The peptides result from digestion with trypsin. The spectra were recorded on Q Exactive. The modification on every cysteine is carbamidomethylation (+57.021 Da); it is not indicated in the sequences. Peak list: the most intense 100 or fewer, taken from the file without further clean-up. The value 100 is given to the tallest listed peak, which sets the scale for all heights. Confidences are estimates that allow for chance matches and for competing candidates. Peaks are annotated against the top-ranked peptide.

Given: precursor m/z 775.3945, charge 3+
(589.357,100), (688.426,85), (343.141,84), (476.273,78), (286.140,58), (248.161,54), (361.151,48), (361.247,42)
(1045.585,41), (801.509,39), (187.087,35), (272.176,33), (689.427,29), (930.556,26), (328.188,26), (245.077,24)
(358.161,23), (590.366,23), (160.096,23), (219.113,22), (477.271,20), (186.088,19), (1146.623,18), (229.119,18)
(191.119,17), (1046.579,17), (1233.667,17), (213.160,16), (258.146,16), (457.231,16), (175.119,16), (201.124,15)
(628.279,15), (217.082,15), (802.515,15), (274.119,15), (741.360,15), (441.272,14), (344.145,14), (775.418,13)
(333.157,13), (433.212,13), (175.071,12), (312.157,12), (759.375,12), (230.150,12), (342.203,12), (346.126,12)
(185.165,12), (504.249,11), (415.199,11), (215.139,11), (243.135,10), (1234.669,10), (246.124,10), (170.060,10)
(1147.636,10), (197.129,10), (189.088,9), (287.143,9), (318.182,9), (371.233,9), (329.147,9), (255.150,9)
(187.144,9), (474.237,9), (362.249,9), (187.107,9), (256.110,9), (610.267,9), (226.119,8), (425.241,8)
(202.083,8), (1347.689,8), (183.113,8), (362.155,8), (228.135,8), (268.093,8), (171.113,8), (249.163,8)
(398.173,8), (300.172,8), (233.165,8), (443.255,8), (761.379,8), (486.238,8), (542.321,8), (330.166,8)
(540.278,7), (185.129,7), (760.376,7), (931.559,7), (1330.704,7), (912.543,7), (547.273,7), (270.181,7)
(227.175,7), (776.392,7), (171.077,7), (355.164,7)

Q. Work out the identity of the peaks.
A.
248.161  y2
361.247  y3
476.273  y4
589.357  y5
688.426  y6
801.509  y7
930.556  y8
1045.585  y9
1146.623  y10
1233.667  y11
1347.689  y12
175.071  b2
361.151  b3
474.237  b4
759.375  b7
230.150  y2-H2O
912.543  y8-H2O
343.141  b3-H2O
628.279  b6-H2O
741.360  b7-H2O
333.157  a3
171.077  ST-H2O internal
171.113  GL internal
185.165  LV-CO internal
186.088  AN internal
187.144  LT-CO internal
189.088  ST internal
191.119  FA-CO internal
197.129  LT-H2O internal
201.124  ID-CO internal
202.083  NS internal
213.160  LV internal
215.139  LT internal
217.082  TD internal
219.113  FA internal
229.119  ID internal
243.135  EL internal
245.077  DE internal
246.124  SW-CO internal
256.110  SW-H2O internal
272.176  WI-CO internal
274.119  SW internal
286.140  IDG internal
300.172  WI internal
312.157  DLT-H2O internal
318.182  GLF internal
328.188  VLD internal
330.166  DLT internal
342.203  ELV internal
346.126  TDE internal
358.161  DEL internal
415.199  WID internal
433.212  DGLF internal
441.272  LVLD internal
443.255  LDLT internal
457.231  DELV internal
249.163  y2 iso1
287.143  IDG internal iso1
344.145  b3-H2O iso1
362.155  b3 iso1
362.249  y3 iso1
689.427  y6 iso1
760.376  b7 iso1
802.515  y7 iso1
931.559  y8 iso1
1147.636  y10 iso1
1234.669  y11 iso1

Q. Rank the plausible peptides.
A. SSWIDGLFANSTDELVLDLTK
Chance of being right: 0.99
Alternative assignments: none